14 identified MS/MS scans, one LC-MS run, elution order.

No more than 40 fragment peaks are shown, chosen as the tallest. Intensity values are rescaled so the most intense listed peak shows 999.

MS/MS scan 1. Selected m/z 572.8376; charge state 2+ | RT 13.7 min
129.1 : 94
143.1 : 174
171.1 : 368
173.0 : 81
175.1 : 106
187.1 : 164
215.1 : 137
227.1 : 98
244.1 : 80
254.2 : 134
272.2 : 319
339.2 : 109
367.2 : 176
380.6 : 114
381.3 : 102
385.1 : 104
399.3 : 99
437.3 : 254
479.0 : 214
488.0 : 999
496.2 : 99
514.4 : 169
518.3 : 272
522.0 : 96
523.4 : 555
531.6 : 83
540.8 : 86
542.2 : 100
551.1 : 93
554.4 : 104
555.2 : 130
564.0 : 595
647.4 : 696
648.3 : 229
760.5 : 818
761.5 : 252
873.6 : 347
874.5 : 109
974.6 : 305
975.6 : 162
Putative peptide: VATLLETNKR
Confidence in the match: confident, 99%
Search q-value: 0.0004
Peak labels: 175.1 -> y1, 518.3 -> y4, 647.4 -> y5, 760.5 -> y6, 873.6 -> y7, 437.3 -> y7++, 974.6 -> y8, 488.0 -> y8++, 523.4 -> y9++, 171.1 -> b2, 272.2 -> b3, 385.1 -> b4, 399.3 -> y3-H2O, 479.0 -> y8-H2O++, 254.2 -> b3-H2O, 367.2 -> b4-H2O, 143.1 -> a2, 244.1 -> a3, 564.0 -> p-H2O++, 648.3 -> y5 isotope, 761.5 -> y6 isotope, 874.5 -> y7 isotope, 975.6 -> y8 isotope

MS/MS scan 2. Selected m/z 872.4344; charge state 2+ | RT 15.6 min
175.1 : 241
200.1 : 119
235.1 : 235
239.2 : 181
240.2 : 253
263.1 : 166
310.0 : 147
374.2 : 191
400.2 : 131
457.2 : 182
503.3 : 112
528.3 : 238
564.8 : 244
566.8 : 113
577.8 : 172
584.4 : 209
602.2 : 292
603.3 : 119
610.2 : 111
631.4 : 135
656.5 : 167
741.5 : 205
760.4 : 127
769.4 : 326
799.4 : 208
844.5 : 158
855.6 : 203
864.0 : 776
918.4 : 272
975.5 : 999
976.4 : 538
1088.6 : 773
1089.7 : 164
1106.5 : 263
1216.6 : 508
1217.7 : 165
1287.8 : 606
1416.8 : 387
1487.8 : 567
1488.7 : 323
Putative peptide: KQAEAQIGSAEQEAQR
Confidence in the match: confident, 99%
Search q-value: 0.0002
Peak labels: 175.1 -> y1, 374.2 -> y3, 503.3 -> y4, 631.4 -> y5, 760.4 -> y6, 918.4 -> y8, 975.5 -> y9, 1088.6 -> y10, 1216.6 -> y11, 1287.8 -> y12, 1416.8 -> y13, 1487.8 -> y14, 457.2 -> b4, 528.3 -> b5, 656.5 -> b6, 769.4 -> b7, 799.4 -> y15-H2O++, 239.2 -> b2-H2O, 240.2 -> b2-NH3, 741.5 -> a7, 976.4 -> y9 isotope, 1089.7 -> y10 isotope, 1217.7 -> y11 isotope, 1488.7 -> y14 isotope

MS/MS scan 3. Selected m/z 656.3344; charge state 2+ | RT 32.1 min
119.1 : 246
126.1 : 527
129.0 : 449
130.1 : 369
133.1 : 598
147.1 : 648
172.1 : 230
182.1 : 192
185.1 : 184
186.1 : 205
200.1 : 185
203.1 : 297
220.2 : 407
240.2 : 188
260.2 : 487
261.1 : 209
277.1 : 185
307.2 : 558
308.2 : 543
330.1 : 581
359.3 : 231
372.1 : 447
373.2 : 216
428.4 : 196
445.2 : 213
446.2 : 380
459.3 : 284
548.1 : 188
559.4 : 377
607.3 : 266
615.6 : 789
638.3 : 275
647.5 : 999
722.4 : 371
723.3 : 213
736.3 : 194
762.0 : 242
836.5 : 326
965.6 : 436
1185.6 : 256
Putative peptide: QAM[Oxidation]ENYLSVIK
Confidence in the match: confident, 99%
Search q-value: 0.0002
Peak labels: 147.1 -> y1, 260.2 -> y2, 359.3 -> y3, 446.2 -> y4, 559.4 -> y5, 722.4 -> y6, 836.5 -> y7, 965.6 -> y8, 200.1 -> b2, 129.0 -> y1-H2O, 428.4 -> y4-H2O, 182.1 -> b2-H2O, 330.1 -> b3-NH3, 736.3 -> b6-NH3, 172.1 -> a2, 647.5 -> p-H2O++, 723.3 -> y6 isotope

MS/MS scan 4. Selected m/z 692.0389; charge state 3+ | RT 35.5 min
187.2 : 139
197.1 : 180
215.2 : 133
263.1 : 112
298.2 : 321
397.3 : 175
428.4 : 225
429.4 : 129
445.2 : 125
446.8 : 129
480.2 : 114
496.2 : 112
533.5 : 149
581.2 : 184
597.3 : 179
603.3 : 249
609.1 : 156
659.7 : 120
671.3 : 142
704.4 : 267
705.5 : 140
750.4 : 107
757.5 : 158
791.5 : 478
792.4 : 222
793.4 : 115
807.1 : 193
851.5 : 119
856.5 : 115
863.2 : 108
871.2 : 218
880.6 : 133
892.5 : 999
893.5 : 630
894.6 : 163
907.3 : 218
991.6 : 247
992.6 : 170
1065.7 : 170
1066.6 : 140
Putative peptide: LTTPALDVNGTVTSTNQTIK
Confidence in the match: fairly confident, 90%
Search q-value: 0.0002
Peak labels: 603.3 -> y5, 704.4 -> y6, 791.5 -> y7, 892.5 -> y8, 446.8 -> y8++, 991.6 -> y9, 215.2 -> b2, 597.3 -> b6, 197.1 -> b2-H2O, 298.2 -> b3-H2O, 533.5 -> b11-H2O++, 187.2 -> a2, 705.5 -> y6 isotope, 792.4 -> y7 isotope, 893.5 -> y8 isotope, 992.6 -> y9 isotope

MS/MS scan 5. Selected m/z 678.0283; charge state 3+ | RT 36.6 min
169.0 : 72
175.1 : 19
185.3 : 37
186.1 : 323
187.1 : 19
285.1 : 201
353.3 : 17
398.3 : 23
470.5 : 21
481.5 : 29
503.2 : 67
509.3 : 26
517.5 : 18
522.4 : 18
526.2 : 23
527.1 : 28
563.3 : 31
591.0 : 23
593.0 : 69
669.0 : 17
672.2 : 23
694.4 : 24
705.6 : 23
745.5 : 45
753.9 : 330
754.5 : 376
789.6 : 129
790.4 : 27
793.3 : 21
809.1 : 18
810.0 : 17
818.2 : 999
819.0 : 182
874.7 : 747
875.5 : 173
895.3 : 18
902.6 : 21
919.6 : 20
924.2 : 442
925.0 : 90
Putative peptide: GQVLGAPTQFNPSGIAYRR
Confidence in the match: confident, 99%
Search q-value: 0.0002
Peak labels: 175.1 -> y1, 919.6 -> y8, 591.0 -> y10++, 705.6 -> y12++, 753.9 -> y13++, 503.2 -> y13+++, 789.6 -> y14++, 818.2 -> y15++, 874.7 -> y16++, 924.2 -> y17++, 186.1 -> b2, 285.1 -> b3, 398.3 -> b4, 526.2 -> b6, 902.6 -> y8-NH3, 169.0 -> b2-NH3, 509.3 -> b6-NH3, 672.2 -> p-H2O+++

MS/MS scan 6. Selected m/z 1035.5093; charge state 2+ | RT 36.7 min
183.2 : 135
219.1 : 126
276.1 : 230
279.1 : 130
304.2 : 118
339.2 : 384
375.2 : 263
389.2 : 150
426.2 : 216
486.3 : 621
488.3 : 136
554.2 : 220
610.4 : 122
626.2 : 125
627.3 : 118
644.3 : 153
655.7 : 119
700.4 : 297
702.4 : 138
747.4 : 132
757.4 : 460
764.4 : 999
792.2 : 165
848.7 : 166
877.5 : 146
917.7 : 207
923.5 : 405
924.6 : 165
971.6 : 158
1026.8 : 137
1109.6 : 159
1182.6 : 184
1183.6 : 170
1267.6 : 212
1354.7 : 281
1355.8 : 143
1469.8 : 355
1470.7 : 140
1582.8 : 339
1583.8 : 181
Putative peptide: VFGAILDSGTGEPYSSEGKR
Confidence in the match: fairly confident, 90%
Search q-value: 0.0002
Peak labels: 923.5 -> y8, 1109.6 -> y10, 1267.6 -> y12, 1354.7 -> y13, 1469.8 -> y14, 1582.8 -> y15, 792.2 -> y15++, 848.7 -> y16++, 304.2 -> b3, 375.2 -> b4, 488.3 -> b5, 219.1 -> a2, 276.1 -> a3, 1026.8 -> p-H2O++, 924.6 -> y8 isotope, 1355.8 -> y13 isotope, 1470.7 -> y14 isotope, 1583.8 -> y15 isotope

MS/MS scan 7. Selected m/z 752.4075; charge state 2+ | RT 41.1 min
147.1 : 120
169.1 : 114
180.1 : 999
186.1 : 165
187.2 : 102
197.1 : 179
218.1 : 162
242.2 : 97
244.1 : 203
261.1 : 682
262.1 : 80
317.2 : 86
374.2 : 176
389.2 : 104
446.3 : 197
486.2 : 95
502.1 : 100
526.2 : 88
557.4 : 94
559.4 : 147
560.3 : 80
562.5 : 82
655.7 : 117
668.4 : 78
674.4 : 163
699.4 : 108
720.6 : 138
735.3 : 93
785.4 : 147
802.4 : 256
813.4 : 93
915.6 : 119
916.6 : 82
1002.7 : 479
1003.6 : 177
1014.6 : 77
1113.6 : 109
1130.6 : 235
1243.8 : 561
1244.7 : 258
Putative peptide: IM[Oxidation]LQSIQDLEVAK
Confidence in the match: confident, 99%
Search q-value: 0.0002
Peak labels: 147.1 -> y1, 218.1 -> y2, 317.2 -> y3, 446.3 -> y4, 559.4 -> y5, 674.4 -> y6, 802.4 -> y7, 915.6 -> y8, 1002.7 -> y9, 502.1 -> y9++, 1130.6 -> y10, 1243.8 -> y11, 261.1 -> b2, 374.2 -> b3, 785.4 -> y7-NH3, 1113.6 -> y10-NH3, 244.1 -> b2-NH3, 813.4 -> b7-NH3, 916.6 -> y8 isotope, 1003.6 -> y9 isotope, 1244.7 -> y11 isotope

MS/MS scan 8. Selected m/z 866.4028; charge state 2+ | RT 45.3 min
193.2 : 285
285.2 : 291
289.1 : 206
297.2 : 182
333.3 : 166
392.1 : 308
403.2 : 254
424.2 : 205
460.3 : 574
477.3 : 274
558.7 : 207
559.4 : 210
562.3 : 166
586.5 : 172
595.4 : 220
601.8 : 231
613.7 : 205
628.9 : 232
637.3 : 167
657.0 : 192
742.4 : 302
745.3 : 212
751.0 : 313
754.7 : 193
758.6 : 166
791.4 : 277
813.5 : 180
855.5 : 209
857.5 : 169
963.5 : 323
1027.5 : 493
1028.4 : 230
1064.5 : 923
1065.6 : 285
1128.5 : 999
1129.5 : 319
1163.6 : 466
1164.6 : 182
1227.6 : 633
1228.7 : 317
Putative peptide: GYNGLVTGDIFDM[Oxidation]SAR
Confidence in the match: confident, 99%
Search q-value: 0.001
Peak labels: 333.3 -> y3, 595.4 -> y5, 742.4 -> y6, 855.5 -> y7, 1027.5 -> y9, 1128.5 -> y10, 1227.6 -> y11, 392.1 -> b4, 586.5 -> b6-H2O, 193.2 -> a2, 857.5 -> p-H2O++, 1028.4 -> y9 isotope, 1129.5 -> y10 isotope, 1228.7 -> y11 isotope

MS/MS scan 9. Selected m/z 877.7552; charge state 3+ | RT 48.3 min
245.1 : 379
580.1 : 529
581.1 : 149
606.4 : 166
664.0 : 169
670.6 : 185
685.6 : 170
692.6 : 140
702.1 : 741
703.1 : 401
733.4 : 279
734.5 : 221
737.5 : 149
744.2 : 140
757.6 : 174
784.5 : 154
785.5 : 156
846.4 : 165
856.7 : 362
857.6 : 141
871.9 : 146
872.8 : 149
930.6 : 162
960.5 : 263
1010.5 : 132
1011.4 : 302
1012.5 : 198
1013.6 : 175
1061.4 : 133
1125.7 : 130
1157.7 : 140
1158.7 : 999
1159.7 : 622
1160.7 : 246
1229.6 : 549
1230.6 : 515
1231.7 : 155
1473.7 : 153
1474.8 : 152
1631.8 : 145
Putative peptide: FTLWHVQTTDPM[Oxidation]PTNIQSDIDR
Confidence in the match: fairly confident, 90%
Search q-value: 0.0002
Peak labels: 733.4 -> y6, 846.4 -> y7, 960.5 -> y8, 1061.4 -> y9, 1158.7 -> y10, 580.1 -> y10++, 702.1 -> y12++, 757.6 -> y19+++, 685.6 -> b5, 784.5 -> b6, 664.0 -> b11++, 1473.7 -> b12, 737.5 -> b12++, 871.9 -> p-H2O+++, 1159.7 -> y10 isotope, 1474.8 -> b12 isotope

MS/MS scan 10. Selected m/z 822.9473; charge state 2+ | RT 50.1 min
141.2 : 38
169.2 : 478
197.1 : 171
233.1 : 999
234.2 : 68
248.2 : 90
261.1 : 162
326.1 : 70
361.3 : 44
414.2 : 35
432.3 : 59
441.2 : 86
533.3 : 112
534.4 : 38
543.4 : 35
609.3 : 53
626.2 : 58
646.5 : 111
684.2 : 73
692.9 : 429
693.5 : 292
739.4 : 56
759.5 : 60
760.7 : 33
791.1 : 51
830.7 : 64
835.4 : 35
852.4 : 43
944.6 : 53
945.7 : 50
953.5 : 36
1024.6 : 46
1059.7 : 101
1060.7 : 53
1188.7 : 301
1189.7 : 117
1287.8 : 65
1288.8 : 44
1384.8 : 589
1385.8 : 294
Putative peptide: M[Oxidation]IPVEDNALITALTK
Confidence in the match: confident, 99%
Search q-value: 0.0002
Peak labels: 248.2 -> y2, 361.3 -> y3, 432.3 -> y4, 533.3 -> y5, 646.5 -> y6, 759.5 -> y7, 830.7 -> y8, 944.6 -> y9, 1059.7 -> y10, 1188.7 -> y11, 1287.8 -> y12, 1384.8 -> y13, 692.9 -> y13++, 261.1 -> b2, 233.1 -> a2, 534.4 -> y5 isotope, 760.7 -> y7 isotope, 1060.7 -> y10 isotope, 1189.7 -> y11 isotope, 1288.8 -> y12 isotope, 1385.8 -> y13 isotope

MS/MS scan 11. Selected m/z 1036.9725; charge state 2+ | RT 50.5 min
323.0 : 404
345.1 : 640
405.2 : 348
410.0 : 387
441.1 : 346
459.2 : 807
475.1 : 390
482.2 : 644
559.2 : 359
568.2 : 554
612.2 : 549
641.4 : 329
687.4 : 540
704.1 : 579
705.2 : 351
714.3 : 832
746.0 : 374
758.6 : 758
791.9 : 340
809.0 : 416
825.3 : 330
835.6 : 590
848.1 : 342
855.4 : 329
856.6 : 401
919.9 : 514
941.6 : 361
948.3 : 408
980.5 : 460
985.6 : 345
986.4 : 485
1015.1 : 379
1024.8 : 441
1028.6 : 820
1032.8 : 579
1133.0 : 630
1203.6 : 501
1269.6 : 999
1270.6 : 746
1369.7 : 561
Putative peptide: DGGNDVFVHFSAITMDGYK
Confidence in the match: fairly confident, 90%
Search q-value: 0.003
Peak labels: 482.2 -> y4, 714.3 -> y6, 985.6 -> y9, 1269.6 -> y11, 758.6 -> y13++, 459.2 -> b5, 941.6 -> b9, 441.1 -> b5-H2O, 687.4 -> b7-H2O, 1270.6 -> y11 isotope

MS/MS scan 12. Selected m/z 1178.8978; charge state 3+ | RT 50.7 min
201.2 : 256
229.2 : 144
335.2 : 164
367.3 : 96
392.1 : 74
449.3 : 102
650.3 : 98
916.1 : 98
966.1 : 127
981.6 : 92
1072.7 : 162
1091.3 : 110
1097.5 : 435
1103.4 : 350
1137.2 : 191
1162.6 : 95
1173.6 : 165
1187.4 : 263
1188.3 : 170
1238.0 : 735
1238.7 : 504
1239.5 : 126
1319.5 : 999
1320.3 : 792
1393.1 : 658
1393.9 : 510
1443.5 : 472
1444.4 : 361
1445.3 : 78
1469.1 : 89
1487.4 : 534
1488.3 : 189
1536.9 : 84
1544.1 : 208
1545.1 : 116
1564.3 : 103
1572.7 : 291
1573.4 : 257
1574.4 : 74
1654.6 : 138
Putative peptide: DIYGNSTFYTTENVVSTTTSPFKEEVTGVGYK
Confidence in the match: fairly confident, 90%
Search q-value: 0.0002
Peak labels: 367.3 -> y3, 981.6 -> y9, 916.1 -> y17++, 1187.4 -> y22++, 1238.0 -> y23++, 1319.5 -> y24++, 1393.1 -> y25++, 1443.5 -> y26++, 1544.1 -> y28++, 1572.7 -> y29++, 229.2 -> b2, 392.1 -> b3, 449.3 -> b4, 650.3 -> b6, 1162.6 -> b10, 1091.3 -> b20++, 1239.5 -> y11-NH3, 201.2 -> a2

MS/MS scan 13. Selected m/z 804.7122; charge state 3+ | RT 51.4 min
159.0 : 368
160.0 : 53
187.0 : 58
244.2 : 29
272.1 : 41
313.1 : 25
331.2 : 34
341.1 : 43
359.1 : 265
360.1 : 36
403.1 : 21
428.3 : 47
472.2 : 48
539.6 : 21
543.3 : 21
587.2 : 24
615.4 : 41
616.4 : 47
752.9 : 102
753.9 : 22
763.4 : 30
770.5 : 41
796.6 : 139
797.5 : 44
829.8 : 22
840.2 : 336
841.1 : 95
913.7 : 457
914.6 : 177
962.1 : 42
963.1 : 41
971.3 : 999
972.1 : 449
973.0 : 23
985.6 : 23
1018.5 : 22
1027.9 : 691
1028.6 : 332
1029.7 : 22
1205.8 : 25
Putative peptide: DGWLDFSSGIQEASSQFERPR
Confidence in the match: fairly confident, 90%
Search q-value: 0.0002
Peak labels: 272.1 -> y2, 428.3 -> y3, 752.9 -> y13++, 796.6 -> y14++, 840.2 -> y15++, 913.7 -> y16++, 971.3 -> y17++, 1027.9 -> y18++, 359.1 -> b3, 472.2 -> b4, 587.2 -> b5, 962.1 -> y17-H2O++, 1018.5 -> y18-H2O++, 341.1 -> b3-H2O, 331.2 -> a3, 159.0 -> immonium W, 360.1 -> b3 isotope

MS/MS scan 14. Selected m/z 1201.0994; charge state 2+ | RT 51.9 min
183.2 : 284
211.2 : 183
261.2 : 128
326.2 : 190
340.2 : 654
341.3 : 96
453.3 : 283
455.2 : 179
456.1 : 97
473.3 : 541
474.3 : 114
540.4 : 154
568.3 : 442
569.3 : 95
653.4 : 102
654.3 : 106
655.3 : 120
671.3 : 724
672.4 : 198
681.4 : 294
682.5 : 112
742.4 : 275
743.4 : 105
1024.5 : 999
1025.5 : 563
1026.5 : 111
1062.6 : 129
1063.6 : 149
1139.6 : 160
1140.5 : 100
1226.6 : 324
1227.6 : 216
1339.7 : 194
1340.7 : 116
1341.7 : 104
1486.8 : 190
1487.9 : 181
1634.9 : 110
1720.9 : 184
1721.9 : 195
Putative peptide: LDPIEISFFISDPGQAPTPDNK
Confidence in the match: confident, 99%
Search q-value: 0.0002
Peak labels: 261.2 -> y2, 473.3 -> y4, 671.3 -> y6, 742.4 -> y7, 1024.5 -> y10, 1139.6 -> y11, 1226.6 -> y12, 1339.7 -> y13, 1486.8 -> y14, 1720.9 -> y16, 326.2 -> b3, 568.3 -> b5, 681.4 -> b6, 1062.6 -> b9, 455.2 -> y4-H2O, 654.3 -> y6-NH3, 211.2 -> b2-H2O, 540.4 -> a5, 653.4 -> y6-H2O or a6, 474.3 -> y4 isotope, 569.3 -> b5 isotope, 672.4 -> y6 isotope, 682.5 -> b6 isotope, 743.4 -> y7 isotope, 1025.5 -> y10 isotope, 1140.5 -> y11 isotope, 1227.6 -> y12 isotope, 1340.7 -> y13 isotope, 1487.9 -> y14 isotope, 1721.9 -> y16 isotope

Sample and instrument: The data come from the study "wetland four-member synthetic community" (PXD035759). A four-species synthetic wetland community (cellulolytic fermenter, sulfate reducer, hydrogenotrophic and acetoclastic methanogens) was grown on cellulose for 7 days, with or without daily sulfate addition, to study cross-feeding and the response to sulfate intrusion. Digestion enzyme: trypsin. The instrument in this experiment was LTQ Orbitrap Elite; ions were fragmented by HCD. The fragment scans are low resolution (about ±0.5 m/z).